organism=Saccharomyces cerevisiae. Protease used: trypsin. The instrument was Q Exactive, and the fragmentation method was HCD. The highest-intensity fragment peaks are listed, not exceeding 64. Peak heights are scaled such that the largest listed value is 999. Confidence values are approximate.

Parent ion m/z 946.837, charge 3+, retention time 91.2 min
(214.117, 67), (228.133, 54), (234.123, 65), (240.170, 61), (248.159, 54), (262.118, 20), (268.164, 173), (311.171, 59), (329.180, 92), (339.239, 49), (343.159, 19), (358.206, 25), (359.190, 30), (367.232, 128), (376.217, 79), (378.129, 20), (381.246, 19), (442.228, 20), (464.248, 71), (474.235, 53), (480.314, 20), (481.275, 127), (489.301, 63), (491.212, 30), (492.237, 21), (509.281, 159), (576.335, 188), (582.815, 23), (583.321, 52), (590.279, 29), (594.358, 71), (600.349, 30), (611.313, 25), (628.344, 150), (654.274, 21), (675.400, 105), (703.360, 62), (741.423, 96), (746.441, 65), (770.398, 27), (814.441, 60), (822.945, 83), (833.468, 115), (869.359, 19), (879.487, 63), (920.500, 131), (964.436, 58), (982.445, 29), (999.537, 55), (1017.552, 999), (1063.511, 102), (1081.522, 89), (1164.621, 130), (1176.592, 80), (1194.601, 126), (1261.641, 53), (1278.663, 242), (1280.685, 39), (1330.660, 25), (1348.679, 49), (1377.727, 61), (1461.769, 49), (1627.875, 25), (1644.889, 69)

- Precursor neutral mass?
  Neutral mass: 2837.489 Da; formula: (m/z − 1.00728) × 3.

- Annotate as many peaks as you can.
  214.12 internal VN, 228.13 b3, 234.12 internal NF-CO, 248.16 y2, 262.12 internal NF, 268.16 internal LPG, 311.17 b4-H2O, 329.18 b4, 343.16 internal PSSA, 358.21 y3-H2O, 359.19 y3-NH3, 367.23 internal VLPG, 376.22 y3, 378.13 internal N(deam)DF, 381.25 internal LPGL, 442.23 internal PSSAV, 464.25 a5, 474.24 b5-H2O, 481.28 internal PGLVN, 489.30 y4, 491.21 internal N(deam)DFL, 492.24 b5, 509.28 y10++, 576.34 y5, 582.82 y11++, 628.34 internal PGLVNF, 675.40 y6, 746.44 y7, 814.44 y16-NH3++, 822.95 y16++, 833.47 y8, 869.36 b8, 879.49 y17++, 920.50 y9, 964.44 b9-H2O, 982.45 b9, 999.54 y10-H2O, 1017.55 y10, 1063.51 b10-H2O, 1081.52 b10, 1164.62 y11, 1176.59 b11-H2O, 1194.60 b11, 1261.64 y12-NH3, 1278.66 y12, 1330.66 b13-H2O, 1348.68 b13, 1377.73 y13, 1461.77 b14, 1627.88 y16-NH3, 1644.89 y16

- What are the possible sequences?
  GGLTYN(deam)DFLVLPGLVNFPSSAVSLQTK, probability 0.95

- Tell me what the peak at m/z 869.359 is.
  m/z 869.359 is identified as b8, representing the first 8 residues (GGLTYNDF), charge 1+.